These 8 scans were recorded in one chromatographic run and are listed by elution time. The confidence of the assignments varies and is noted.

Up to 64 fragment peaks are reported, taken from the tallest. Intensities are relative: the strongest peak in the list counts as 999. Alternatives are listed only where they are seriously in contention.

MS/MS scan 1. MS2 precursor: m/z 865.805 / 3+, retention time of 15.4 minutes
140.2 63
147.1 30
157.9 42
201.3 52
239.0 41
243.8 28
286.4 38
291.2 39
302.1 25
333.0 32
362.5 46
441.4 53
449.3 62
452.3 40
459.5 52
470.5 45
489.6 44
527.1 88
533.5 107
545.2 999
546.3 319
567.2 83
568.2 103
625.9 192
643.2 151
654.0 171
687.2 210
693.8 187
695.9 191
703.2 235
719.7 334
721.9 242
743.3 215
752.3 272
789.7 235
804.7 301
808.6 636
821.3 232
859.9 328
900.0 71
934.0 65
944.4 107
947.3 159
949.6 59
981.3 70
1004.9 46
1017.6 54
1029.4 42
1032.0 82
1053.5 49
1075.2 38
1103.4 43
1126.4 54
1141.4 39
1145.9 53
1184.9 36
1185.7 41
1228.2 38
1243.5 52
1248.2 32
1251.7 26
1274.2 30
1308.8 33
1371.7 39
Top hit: no confident match

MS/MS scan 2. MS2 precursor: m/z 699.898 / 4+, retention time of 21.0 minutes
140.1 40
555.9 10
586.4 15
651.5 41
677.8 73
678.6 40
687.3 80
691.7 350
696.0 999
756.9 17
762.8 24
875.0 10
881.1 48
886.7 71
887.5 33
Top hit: not identified

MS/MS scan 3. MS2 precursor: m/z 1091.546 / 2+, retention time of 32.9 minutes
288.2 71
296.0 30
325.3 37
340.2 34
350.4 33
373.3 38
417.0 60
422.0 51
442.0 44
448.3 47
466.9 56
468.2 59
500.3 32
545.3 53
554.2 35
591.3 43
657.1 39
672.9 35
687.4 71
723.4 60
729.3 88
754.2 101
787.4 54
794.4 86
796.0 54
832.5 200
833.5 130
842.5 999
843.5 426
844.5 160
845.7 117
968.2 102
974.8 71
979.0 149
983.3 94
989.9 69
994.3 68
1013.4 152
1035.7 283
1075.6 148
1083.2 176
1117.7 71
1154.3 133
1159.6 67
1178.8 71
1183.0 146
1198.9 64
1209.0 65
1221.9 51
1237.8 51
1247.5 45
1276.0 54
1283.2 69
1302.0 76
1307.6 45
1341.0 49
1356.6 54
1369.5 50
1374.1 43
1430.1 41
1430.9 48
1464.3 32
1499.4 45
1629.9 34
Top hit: no confident match

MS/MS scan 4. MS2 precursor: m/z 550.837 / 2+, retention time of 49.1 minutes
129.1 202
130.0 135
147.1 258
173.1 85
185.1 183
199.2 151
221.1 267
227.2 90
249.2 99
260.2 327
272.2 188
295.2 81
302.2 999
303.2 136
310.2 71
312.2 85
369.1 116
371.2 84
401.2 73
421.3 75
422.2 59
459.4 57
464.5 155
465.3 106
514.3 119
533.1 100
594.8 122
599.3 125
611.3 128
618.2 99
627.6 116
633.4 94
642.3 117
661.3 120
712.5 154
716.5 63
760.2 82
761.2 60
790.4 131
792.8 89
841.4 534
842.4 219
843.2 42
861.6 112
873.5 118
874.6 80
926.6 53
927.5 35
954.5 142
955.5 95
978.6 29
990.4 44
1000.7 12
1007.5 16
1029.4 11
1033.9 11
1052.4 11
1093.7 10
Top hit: ISAIEKAQLK
Match confidence: medium, 75%
Other contenders: none
Annotated peaks: y1-H2O (129.1), y1 (147.1), a2 (173.1), y2 (260.2), b3 (272.2), y3-NH3 (371.2), b8^2 (421.3), y4 (459.4), b5 (514.3), b6 (642.3), y6 (716.5), b8 (841.4), b8 13C (842.4), a9 (926.6), b9 (954.5), b9 13C (955.5)

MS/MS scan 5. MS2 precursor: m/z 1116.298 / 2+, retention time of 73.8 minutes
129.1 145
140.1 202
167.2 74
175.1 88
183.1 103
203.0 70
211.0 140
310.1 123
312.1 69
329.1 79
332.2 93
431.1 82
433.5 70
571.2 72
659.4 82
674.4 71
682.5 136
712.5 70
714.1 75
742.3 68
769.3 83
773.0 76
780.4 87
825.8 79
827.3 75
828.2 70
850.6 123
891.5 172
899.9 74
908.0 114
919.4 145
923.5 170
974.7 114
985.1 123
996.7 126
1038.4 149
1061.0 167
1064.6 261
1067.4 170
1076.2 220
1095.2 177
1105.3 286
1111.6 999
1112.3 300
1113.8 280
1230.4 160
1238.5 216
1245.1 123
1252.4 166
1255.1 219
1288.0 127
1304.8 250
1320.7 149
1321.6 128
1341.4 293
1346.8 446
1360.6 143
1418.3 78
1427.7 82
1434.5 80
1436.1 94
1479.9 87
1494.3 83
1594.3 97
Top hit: unknown

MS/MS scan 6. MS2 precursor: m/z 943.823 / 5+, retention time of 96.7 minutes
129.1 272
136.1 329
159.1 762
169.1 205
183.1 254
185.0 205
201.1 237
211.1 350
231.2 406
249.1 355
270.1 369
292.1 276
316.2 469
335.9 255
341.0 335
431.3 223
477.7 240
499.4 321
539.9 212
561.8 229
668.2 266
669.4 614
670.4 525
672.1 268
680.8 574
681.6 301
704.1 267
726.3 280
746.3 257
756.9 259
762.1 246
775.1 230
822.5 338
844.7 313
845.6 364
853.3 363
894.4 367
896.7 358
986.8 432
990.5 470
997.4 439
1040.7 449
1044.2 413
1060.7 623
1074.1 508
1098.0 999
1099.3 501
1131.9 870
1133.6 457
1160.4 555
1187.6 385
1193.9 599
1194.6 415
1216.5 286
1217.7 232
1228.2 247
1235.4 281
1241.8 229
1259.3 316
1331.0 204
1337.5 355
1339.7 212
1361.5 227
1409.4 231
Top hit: no reliable match

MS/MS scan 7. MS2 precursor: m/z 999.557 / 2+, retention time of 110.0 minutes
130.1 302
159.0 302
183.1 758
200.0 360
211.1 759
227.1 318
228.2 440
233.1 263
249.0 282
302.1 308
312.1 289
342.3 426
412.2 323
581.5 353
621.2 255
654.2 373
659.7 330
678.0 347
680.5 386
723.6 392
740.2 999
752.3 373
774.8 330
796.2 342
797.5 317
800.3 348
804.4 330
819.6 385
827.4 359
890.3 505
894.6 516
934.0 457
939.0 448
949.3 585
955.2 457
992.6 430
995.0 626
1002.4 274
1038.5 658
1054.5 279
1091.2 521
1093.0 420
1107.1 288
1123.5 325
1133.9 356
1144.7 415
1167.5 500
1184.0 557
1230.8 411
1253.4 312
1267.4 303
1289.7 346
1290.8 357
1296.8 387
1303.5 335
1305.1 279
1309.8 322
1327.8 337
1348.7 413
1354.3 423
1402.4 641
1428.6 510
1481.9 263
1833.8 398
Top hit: none found

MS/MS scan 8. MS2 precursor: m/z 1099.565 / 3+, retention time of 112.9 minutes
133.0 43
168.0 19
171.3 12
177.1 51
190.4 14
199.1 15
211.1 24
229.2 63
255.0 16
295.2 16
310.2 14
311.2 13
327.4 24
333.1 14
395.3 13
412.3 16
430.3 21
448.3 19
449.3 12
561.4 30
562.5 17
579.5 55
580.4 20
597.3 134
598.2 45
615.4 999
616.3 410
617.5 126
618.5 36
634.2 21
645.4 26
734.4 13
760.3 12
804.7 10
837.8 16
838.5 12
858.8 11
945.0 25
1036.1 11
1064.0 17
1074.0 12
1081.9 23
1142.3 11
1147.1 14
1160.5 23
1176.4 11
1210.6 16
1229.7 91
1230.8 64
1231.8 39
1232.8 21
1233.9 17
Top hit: unknown

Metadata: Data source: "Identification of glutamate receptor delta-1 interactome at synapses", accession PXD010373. Sample organism: Mus musculus. The study maps proteins that bind the glutamate receptor delta-1 (GluD1) at developing synapses, to explain how it organises inhibitory synapses. GluD1 was immunoprecipitated from synaptic membrane fractions of postnatal day 15 mouse brains in three independent replicates, each compared with a control pull-down using total rabbit IgG. Conditions of this sample: strain: Swiss; material: brain synaptic membrane fraction; time: postnatal day 15; extract: immunoprecipitation, on-bead tryptic digest. For digestion, trypsin was used. Instrument and fragmentation method: Orbitrap Fusion Lumos, HCD. Expect fragment mass errors of up to 0.5 m/z.